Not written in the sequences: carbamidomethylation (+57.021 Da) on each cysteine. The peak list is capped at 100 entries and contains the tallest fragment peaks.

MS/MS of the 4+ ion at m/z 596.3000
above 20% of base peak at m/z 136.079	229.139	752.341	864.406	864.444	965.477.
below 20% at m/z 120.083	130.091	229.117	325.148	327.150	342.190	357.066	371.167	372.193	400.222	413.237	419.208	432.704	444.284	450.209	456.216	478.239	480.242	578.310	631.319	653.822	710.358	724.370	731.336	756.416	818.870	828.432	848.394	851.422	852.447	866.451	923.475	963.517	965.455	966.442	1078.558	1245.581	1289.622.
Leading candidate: HHNTYVVNLNNLVPGTEFEGK (strong, 90%)
Mods: none
Chemical formula: C106H160N30O33
Calculated monoisotopic mass: 2381.1764 Da
Bonds covered: 9 of 20
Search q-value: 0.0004
Precursor neutral mass: 2381.171 Da
Residues the ladder does not order: H1-Y5, P14-E17, F18-K21
Ion assignments: y8 = 864.406 | b6 = 752.341 | b7 = 851.422 | y8(2+) = 432.704 | imm F = 120.083 | b11(2+) = 653.822 | b12(2+) = 710.358 | b9 = 1078.558 | y4 = 480.242 | b11-NH3 = 1289.622 | b5(2+) = 327.150 | NLNN internal = 456.216 | b15-NH3(2+) = 828.432 | b8 = 965.455

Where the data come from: The protease used was trypsin. Measured on Orbitrap Fusion.